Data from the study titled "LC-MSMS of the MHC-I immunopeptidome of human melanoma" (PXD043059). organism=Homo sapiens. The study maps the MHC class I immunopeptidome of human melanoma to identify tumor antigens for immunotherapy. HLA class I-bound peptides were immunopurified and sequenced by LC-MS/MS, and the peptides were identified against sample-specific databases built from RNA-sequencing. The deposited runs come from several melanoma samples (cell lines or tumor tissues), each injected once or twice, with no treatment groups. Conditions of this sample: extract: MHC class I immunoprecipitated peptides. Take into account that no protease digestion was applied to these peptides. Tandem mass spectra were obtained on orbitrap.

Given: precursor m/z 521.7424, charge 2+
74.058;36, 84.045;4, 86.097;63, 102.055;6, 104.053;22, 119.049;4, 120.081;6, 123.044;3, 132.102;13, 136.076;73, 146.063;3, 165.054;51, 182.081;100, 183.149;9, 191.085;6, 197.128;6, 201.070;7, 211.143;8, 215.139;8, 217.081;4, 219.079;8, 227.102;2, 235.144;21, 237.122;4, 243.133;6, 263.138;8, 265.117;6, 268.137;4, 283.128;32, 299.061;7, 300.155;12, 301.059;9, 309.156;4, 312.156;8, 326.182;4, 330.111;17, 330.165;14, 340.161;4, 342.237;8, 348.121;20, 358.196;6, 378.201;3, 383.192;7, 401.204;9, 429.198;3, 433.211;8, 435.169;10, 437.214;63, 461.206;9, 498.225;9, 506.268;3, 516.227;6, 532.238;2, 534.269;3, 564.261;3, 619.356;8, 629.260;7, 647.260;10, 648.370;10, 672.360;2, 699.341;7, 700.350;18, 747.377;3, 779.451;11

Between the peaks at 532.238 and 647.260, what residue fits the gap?
The difference is 115.022, which corresponds to aspartate (D), residue mass 115.027.

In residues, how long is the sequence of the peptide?
A total of 9 residues.

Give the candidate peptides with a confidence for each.
MSEIADLTY - 0.99

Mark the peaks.
84.045 = Imm-E-18 | 86.097 = Imm-L/I | 102.055 = Imm-E | 104.053 = Imm-M | 136.076 = Imm-Y | 182.081 = y1 | 191.085 = a2 | 197.128 = internal LT-18 | 201.070 = b2-18 | 215.139 = internal LT | 217.081 = internal SE | 219.079 = b2 | 243.133 = internal EI | 265.117 = y2-18 | 283.128 = y2 | 300.155 = internal IAD | 312.156 = internal SEI-18 | 330.111 = b3-18 | 330.165 = internal SEI | 348.121 = b3 | 378.201 = y3-18 | 401.204 = internal SEIA | 429.198 = internal EIAD | 433.211 = a4 | 461.206 = b4 | 532.238 = b5 | 564.261 = y5-18 | 629.260 = b6-18 | 647.260 = b6

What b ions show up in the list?
b2, b3, b4, b5 and b6.